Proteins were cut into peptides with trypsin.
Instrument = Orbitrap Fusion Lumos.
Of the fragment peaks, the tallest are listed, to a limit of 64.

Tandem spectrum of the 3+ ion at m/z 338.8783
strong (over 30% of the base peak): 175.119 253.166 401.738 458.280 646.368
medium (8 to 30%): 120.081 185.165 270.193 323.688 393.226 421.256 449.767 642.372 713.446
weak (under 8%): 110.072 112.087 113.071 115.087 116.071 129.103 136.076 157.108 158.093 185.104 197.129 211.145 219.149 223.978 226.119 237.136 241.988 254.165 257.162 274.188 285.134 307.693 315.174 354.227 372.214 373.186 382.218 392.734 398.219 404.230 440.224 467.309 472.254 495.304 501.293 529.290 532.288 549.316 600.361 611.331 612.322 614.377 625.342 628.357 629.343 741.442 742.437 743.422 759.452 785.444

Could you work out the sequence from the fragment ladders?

For the precursor at m/z 338.8783 in charge state 3+, the neutral mass is 1013.613 Da.

From a start of water plus a proton (19.018), the y ions read from the C-terminal end:
y1 175.119: +156.101 = R
y2 274.188: +99.069 = V
y3 421.256: +147.068 = F
y4 549.316: +128.060 = Q
y5 646.368: +97.052 = P
The gap from the last y ion to the whole peptide (MH+) is 368.25, which corresponds to an unresolved gap

So far the sequence reads {368.25}PQFVR, with masses in place of the unread parts.

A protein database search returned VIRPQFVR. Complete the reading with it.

368.25 = VIR (calculated 368.254)
Total: 1013.613 Da calculated, 1013.613 Da from the precursor.

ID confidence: 99%
Peaks accounted for:
458.280	y7²⁺
646.368	y5
401.738	y6²⁺
175.119	y1
185.165	a2
393.226	y6-NH3²⁺
270.193	internal-IR
120.081	imm. F
449.767	y7-NH3²⁺
713.446	a6
323.688	y5²⁺
421.256	y3
158.093	y1-NH3
532.288	y4-NH3
226.119	internal-PQ
549.316	y4
495.304	internal-IRPQ
741.442	b6
629.343	y5-NH3
112.087	imm. R-NH3
274.188	y2
373.186	internal-PQF
257.162	y2-NH3
785.444	y6-NH3
157.108	y1-H2O
529.290	internal-RPQF
382.218	internal-RPQ
404.230	y3-NH3
315.174	y5-NH3²⁺
472.254	internal-PQFV